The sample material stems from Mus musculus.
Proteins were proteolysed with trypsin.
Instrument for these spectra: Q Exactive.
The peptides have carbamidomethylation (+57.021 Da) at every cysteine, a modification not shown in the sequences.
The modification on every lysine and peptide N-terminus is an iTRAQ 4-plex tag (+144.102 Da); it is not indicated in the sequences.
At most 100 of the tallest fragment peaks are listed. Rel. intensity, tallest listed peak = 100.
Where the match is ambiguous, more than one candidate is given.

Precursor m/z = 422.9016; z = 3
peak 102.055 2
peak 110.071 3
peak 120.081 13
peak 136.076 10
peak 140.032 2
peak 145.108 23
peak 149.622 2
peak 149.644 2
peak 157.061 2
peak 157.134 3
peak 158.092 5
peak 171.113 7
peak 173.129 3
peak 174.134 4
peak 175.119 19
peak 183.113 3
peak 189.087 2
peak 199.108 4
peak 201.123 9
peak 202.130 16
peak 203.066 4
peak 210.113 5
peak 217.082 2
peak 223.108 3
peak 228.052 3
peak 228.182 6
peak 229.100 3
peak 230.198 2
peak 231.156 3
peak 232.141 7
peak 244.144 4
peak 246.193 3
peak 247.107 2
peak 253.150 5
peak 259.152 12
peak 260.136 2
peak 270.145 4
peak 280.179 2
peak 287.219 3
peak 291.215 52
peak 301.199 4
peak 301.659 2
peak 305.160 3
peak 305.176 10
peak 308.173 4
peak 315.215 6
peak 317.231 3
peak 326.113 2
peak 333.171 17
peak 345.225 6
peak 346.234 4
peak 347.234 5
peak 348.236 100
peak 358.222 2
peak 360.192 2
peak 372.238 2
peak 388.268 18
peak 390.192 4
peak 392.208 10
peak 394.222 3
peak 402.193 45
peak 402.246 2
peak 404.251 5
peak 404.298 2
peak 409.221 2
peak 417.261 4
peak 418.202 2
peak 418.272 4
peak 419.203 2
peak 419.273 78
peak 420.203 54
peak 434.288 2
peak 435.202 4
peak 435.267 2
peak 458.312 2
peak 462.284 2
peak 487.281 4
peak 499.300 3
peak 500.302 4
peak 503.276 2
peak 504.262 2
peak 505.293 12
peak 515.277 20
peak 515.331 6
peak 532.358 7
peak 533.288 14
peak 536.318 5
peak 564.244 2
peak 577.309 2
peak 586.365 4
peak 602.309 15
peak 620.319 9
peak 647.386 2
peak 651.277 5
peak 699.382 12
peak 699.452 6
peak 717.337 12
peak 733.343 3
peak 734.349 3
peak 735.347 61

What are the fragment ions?
291.215	y1 +K
348.236	y2 +G
419.273	y3 +A
532.358	y4 +L
647.386	y5 +D
202.130	b1 +G
333.171	b2 +M
420.203	b3 +S
533.288	b4 +I
620.319	b5 +S
735.347	b6 +D
402.246	y3-NH3
515.331	y4-NH3
402.193	b3-H2O
515.277	b4-H2O
602.309	b5-H2O
717.337	b6-H2O
174.134	a1
305.176	a2
392.208	a3
505.293	a4
173.129	int SI-CO
183.113	int SI-H2O
201.123	int SI
203.066	int SD
145.108	tag ion

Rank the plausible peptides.
  GMSISDLAGK (prob. 0.99)

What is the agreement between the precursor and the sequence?
Calculated m/z: 422.9037; error: -5.0 ppm.

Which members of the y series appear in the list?
y1, y2, y3, y4 and y5.

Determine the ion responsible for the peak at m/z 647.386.
m/z 647.386: y5, the last 5 residues (DLAGK), charge 1+.